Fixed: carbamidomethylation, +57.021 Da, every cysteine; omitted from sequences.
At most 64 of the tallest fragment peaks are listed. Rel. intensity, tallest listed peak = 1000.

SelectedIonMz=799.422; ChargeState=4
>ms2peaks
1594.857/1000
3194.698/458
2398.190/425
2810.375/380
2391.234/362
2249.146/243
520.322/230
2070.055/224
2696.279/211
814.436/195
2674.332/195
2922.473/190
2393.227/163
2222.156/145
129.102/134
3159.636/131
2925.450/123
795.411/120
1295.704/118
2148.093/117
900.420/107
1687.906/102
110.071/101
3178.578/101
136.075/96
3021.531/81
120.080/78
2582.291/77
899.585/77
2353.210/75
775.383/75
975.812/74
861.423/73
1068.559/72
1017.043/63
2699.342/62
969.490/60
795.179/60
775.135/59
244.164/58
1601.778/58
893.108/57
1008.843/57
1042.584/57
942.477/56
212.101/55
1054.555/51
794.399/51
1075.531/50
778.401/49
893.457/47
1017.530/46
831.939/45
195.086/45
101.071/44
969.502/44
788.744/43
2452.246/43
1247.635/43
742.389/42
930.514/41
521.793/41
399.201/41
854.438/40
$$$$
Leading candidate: HGLLVPNNTTDQELQHIRNSLPDSVQIR
Certainty: high
Also possible: -
PTMs: none
Theoretical neutral mass: 3193.6592 Da
Backbone bonds with an ion: 7 of 27
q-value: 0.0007
Protein: Eukaryotic translation initiation factor 6 (Eif6, O55135)
Residues the ladder does not order: H1-G2, L3-V5, P6-T9, Q12-L14, Q15-L21, P22-R28
Fragment annotation:
101.071: Q immonium
110.071: H immonium
195.086: b2
399.201: y7-NH3^2
520.322: b5
794.399: b21^3
814.436: y7
831.939: y14^2
1017.043: y17^2
2148.093: y18
2249.146: y19

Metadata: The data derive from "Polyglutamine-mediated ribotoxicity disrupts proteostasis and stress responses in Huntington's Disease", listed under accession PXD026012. The study's record names Homo sapiens and Mus musculus. Digestion was done with trypsin. The software merged each recognised isotope cluster into one peak at charge 1.